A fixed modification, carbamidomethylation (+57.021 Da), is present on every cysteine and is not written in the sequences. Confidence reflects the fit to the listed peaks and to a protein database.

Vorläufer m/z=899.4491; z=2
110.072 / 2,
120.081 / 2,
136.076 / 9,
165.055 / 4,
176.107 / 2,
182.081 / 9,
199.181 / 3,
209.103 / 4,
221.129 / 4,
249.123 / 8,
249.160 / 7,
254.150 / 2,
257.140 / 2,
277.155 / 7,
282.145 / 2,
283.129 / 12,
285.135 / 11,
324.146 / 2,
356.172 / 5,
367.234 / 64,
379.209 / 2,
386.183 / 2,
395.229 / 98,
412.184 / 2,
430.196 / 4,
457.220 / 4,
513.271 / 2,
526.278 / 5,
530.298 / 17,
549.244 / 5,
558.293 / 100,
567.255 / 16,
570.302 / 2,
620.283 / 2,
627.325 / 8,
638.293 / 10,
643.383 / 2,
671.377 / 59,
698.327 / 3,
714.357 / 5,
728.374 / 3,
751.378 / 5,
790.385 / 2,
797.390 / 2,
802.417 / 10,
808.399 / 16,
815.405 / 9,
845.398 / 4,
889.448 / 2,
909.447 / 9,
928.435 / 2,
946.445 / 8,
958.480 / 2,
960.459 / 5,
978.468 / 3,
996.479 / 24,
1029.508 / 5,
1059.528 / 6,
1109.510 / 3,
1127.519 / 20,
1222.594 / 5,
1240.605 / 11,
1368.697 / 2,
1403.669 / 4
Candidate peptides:
1. [Gln->pyro-Glu]-QGLIYLMSTGLAHFTY, very high
Modified residues: cyclisation to pyroglutamate on the N-terminus | Theoretical neutral mass: 1796.8807 Da | Precursor mass error: +1.6 ppm | Bond coverage: 13 of 15 | Protein match: Hydroperoxide isomerase ALOXE3 (ALOXE3, Q9BYJ1) | Measured neutral mass: 1796.884 Da | Residues whose order the peaks leave open: Q1-L3
Peak labels:
mz,ion
182.081,y1
283.129,y2
430.196,y3
567.255,y4
638.293,y5
751.378,y6
808.399,y7
909.447,y8
996.479,y9
1127.519,y10
1240.605,y11
1403.669,y12
282.145,b3
395.229,b4
558.293,b5
671.377,b6
802.417,b7
889.448,b8
1368.697,b13
412.184,y3-H2O
549.244,y4-H2O
620.283,y5-H2O
790.385,y7-H2O
978.468,y9-H2O
1109.510,y10-H2O
1222.594,y11-H2O
1029.508,b10-H2O
254.150,a3
367.234,a4
530.298,a5
643.383,a6
209.103,int. AH
221.129,int. FT-CO
249.123,int. FT
249.160,int. IY-CO
257.140,int. HF-CO
277.155,int. IY
285.135,int. HF
356.172,int. AHF
379.209,int. GLAH
386.183,int. HFT
457.220,int. AHFT
110.072,imm(H)
120.081,imm(F)
136.076,imm(Y)

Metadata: Derived from Homo sapiens. Fragmented using HCD.